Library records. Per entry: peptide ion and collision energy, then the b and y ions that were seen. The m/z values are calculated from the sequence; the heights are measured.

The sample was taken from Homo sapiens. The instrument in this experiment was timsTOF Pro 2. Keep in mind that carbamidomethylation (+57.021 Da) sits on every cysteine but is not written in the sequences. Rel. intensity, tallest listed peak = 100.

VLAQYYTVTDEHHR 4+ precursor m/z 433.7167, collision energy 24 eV
312.178   31 "y2"
347.157   75 "y5++"
397.681   100 "y6++"
412.255   17 "b4"
447.215   99 "y7++"
449.237   57 "y3"
497.739   84 "y8++"
575.319   53 "b5"
578.279   43 "y4"
693.306   73 "y5"
794.354   88 "y6"
893.422   29 "y7"

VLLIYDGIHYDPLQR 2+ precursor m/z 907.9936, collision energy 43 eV
213.160   27 "b2"
326.244   50 "b3"
439.328   57 "b4"
513.314   100 "y4"
602.391   54 "b5"
628.341   57 "y5"
717.418   76 "b6"
774.440   25 "b7"
791.405   46 "y6"
887.524   10 "b8"
928.464   39 "y7"
1024.583   23 "b9"
1213.596   26 "y10"
1302.673   10 "b11"
1376.659   14 "y11"
1489.743   37 "y12"

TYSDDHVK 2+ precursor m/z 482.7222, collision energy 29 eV
246.181   3 "y2"
265.118   8 "b2"
352.150   3 "b3"
383.240   10 "y3"
467.177   2 "b4"
498.267   14 "y4"
582.204   2 "b5"
613.294   18 "y5"
700.326   100 "y6"
719.263   4 "b6"
818.332   2 "b7"
863.389   11 "y7"

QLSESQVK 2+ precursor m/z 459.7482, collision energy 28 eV
242.150   3 "b2"
246.181   7 "y2"
329.182   3 "b3"
374.240   5 "y3"
458.225   5 "b4"
461.272   31 "y4"
545.257   3 "b5"
590.314   18 "y5"
673.315   1 "b6"
677.346   100 "y6"
772.384   6 "b7"
790.430   20 "y7"

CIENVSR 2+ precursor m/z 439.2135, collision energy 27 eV
262.151   67 "y2"
274.122   100 "b2"
361.219   52 "y3"
403.165   35 "b3"
475.262   96 "y4"
604.305   96 "y5"
717.389   89 "y6"

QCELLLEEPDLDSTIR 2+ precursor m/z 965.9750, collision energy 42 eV
289.096   92 "b2"
418.139   77 "b3"
531.223   61 "b4"
644.307   34 "b5"
757.391   63 "b6"
886.434   84 "b7"
916.473   34 "y8"
1045.516   100 "y9"
1174.559   23 "y10"
1287.643   34 "y11"

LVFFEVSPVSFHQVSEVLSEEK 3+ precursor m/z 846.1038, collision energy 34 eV
213.160   50 "b2"
276.155   14 "y2"
360.228   53 "b3"
405.198   19 "y3"
460.732   31 "y8++"
492.230   34 "y4"
507.297   29 "b4"
605.314   18 "y5"
636.339   54 "b5"
642.825   4 "y11++"
704.383   9 "y6"
735.408   47 "b6"
759.875   31 "y13++"
808.927   30 "b14++"
809.410   17 "y14++"
822.440   24 "b7"
857.936   76 "y15++"
901.452   100 "y16++"
920.457   9 "y8"
950.986   59 "y17++"
1015.507   53 "y18++"
1019.526   4 "y9"
1089.042   60 "y19++"
1131.078   4 "b20++"
1147.584   8 "y10"
1162.576   55 "y20++"
1284.643   9 "y11"
1389.720   15 "b12"

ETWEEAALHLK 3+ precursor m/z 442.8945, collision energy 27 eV
231.098   61 "b2"
260.197   51 "y2"
291.192   47 "y5++"
397.256   100 "y3"
417.177   78 "b3"
510.340   74 "y4"
546.219   11 "b4"
581.377   51 "y5"
652.414   88 "y6"
781.457   45 "y7"
910.499   28 "y8"

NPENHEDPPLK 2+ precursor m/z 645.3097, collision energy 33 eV
341.146   44 "b3"
357.250   67 "y3"
454.302   100 "y4"
569.329   23 "y5"
592.247   28 "b5"
698.372   10 "y6"
721.290   14 "b6"
835.431   35 "y7"
836.317   76 "b7"
949.474   21 "y8"
1030.422   36 "b9"

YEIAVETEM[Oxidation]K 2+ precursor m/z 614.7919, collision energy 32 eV
293.113   89 "b2"
294.148   84 "y2"
406.197   71 "b3"
423.191   20 "y3"
477.234   74 "b4"
524.238   67 "y4"
576.303   72 "b5"
653.281   89 "y5"
752.349   38 "y6"
806.393   16 "b7"
823.387   77 "y7"
936.471   90 "y8"
1065.513   100 "y9"

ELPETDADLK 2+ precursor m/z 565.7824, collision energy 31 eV
243.134   52 "b2"
260.197   100 "y2"
375.224   48 "y3"
446.261   66 "y4"
561.288   61 "y5"
662.336   97 "y6"
791.378   84 "y7"
888.431   91 "y8"
1001.515   43 "y9"